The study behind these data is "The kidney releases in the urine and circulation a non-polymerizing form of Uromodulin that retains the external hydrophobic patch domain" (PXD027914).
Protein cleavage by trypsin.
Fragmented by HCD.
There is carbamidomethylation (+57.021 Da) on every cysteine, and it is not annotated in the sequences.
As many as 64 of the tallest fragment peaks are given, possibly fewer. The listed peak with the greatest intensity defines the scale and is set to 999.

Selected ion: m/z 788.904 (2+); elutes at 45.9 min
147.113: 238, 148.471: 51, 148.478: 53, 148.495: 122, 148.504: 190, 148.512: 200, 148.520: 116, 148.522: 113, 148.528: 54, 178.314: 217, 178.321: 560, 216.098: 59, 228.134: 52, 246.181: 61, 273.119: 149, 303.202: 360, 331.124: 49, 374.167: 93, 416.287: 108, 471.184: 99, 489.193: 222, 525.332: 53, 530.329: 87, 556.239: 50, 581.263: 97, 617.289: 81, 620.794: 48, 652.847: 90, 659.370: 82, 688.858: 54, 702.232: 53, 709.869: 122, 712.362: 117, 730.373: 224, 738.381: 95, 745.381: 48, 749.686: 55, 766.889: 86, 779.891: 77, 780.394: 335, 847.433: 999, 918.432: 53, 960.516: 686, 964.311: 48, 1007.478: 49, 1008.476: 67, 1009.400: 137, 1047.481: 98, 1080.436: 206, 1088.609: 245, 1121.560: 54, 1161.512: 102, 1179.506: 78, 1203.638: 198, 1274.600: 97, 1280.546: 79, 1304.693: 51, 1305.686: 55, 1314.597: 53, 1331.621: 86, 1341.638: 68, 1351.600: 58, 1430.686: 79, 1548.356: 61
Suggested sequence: TGNTDKLGMENIGVK
ID confidence: 99%
Modified residues: none
Monoisotopic mass: 1575.7927 Da
Matched intensity: 65%
Observed mass: 1575.793 Da
Identified fragments:
y1 147.11
int. NT 216.10
int. NI 228.13
y2 246.18
b3 273.12
y3 303.20
int. NTD 331.12
b4 374.17
y4 416.29
b5-18 471.18
b5 489.19
y5 530.33
b11^2 581.26
b6 617.29
y12^2 652.85
y6 659.37
y13^2 709.87
b7-18 712.36
b7 730.37
y14^2 738.38
precursor-18^2 779.89
precursor-17^2 780.39
y8 847.43
b9 918.43
y9 960.52
b10 1047.48
y10 1088.61
b11 1161.51
y11 1203.64
b12 1274.60
y12 1304.69
y12 M+1 1305.69
b13-17 1314.60
b13 1331.62
b14 1430.69
Likely also present: LLATVASCDASDAQR [z=2] - y9 1009.40, y10 1080.44, y11 1179.51, y12 1280.55